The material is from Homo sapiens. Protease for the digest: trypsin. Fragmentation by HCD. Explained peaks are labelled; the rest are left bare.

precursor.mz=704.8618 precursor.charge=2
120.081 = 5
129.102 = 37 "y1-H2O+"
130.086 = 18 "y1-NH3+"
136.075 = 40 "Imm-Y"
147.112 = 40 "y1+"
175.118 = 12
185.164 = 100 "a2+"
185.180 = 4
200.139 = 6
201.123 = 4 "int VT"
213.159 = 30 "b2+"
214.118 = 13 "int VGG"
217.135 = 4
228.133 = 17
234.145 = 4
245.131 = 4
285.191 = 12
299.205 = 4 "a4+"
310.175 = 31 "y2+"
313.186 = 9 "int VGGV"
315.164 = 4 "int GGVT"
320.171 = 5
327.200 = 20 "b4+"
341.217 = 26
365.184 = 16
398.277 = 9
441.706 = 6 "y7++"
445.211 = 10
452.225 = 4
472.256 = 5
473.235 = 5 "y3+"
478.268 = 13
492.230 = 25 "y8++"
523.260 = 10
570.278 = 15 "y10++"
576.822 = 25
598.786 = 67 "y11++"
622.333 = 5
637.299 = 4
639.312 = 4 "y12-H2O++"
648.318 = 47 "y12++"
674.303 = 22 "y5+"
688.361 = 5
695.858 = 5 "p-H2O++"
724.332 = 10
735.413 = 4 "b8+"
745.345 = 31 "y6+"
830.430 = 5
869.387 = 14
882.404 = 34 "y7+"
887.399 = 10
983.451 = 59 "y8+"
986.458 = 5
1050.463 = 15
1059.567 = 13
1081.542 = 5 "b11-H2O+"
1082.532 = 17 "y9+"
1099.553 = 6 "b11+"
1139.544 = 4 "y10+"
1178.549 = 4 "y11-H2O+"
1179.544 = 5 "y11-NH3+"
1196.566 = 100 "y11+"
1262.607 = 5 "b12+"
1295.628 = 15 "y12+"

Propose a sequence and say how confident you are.
  IVGGVTHANSYYK, probability 0.99

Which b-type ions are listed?
b2, b4, b8, b11 and b12.

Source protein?
Trimeric intracellular cation channel type B (TMEM38B, Q9NVV0), residues 126 to 138.

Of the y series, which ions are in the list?
y1, y2, y3, y5, y6, y7, y8, y9, y10, y11 and y12.